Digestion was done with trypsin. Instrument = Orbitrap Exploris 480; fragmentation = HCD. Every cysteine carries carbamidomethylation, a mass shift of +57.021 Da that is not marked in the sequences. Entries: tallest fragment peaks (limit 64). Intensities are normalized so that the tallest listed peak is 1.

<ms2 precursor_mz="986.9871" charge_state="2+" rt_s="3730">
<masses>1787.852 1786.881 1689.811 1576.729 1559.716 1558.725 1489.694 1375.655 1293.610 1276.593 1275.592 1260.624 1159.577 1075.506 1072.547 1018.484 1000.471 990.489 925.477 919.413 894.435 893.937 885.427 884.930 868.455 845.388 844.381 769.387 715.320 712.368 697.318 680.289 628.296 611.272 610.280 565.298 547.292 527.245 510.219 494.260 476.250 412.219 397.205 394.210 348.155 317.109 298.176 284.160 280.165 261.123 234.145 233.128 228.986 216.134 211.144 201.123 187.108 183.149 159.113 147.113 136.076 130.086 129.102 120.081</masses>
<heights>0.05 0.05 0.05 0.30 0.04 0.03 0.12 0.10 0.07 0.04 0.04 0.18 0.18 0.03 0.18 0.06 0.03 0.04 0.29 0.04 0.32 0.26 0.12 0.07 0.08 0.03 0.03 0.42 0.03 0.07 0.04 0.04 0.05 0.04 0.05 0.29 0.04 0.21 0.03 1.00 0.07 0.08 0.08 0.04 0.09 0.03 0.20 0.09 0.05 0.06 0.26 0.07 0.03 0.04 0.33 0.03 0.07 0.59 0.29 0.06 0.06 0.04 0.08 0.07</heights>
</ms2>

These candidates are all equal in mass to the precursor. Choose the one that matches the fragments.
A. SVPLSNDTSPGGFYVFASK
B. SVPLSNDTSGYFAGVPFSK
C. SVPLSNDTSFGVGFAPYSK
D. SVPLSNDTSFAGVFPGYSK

Selected: C, SVPLSNDTSFGVGFAPYSK. A count of matched b and y ions gives 13 for A, 13 for B, 19 for C and 15 for D.

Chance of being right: 99%
Marked peaks: 147.113 y1, 234.145 y2, 397.205 y3, 494.260 y4, 565.298 y5, 712.368 y6, 769.387 y7, 868.455 y8, 925.477 y9, 1072.547 y10, 1159.577 y11, 1260.624 y12, 1375.655 y13, 1489.694 y14, 1576.729 y15, 1689.811 y16, 893.937 y17^2+, 187.108 b2, 284.160 b3, 129.102 y1-H2O, 130.086 y1-NH3, 216.134 y2-H2O, 476.250 y4-H2O, 547.292 y5-H2O, 884.930 y17-H2O^2+, 885.427 y17-NH3^2+, 159.113 a2, 183.149 PL-CO internal, 201.123 LS internal, 211.144 PL internal, 233.128 PY-CO internal, 261.123 PY internal, 280.165 PLS-H2O internal, 298.176 PLS internal, 317.109 SND internal, 348.155 PYS internal, 412.219 PLSN internal, 527.245 PLSND internal, 628.296 PLSNDT internal, 120.081 Imm-F, 136.076 Imm-Y, 894.435 y17^2+ 13C